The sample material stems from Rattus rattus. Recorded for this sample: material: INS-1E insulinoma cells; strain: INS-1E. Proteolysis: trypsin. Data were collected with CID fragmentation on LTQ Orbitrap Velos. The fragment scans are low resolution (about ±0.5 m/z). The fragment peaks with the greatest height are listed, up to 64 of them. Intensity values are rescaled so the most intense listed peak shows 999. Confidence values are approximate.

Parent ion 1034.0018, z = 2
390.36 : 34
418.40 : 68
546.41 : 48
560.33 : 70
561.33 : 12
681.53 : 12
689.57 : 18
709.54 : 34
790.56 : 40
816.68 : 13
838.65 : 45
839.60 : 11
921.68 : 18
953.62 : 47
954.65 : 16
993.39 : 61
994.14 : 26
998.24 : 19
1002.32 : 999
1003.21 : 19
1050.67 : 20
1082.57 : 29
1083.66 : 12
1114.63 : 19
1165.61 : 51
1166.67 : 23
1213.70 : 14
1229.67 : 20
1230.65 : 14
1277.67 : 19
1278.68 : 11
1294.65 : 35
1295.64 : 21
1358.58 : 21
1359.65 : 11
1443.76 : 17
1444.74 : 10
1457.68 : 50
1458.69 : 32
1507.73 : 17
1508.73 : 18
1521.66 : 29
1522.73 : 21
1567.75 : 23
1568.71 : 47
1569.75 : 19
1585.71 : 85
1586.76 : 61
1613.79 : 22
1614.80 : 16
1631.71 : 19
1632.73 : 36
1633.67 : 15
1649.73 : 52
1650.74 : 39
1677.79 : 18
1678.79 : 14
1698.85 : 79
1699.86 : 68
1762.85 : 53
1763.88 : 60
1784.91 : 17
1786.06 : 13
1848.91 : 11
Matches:
1) (itraq8)-IQYEM(ox)EYTEGISQR, firm, 99%
Calculated mass: 2065.9933 Da
Precursor error: -2.1 ppm
Matched intensity: 24%
Bond coverage: 8 of 13
Precursor neutral mass: 2065.989 Da
Stretches of unproven order: T8-E9, G10-R14
Peaks accounted for: 560.33 y5; 418.40 b1; 1649.73 y13; 546.41 b2; 953.62 y8; 838.65 b4; 790.56 y7; 1650.74 y13+i; 1632.73 y13-NH3; 709.54 b3; 1082.57 y9; 1521.66 y12; 1522.73 y12+i; 1358.58 y11; 1277.67 b7; 954.65 y8+i; 1633.67 y13-NH3+i; 1083.66 y9+i; 561.33 y5+i; 839.60 b4+i; 1359.65 y11+i; 1278.68 b7+i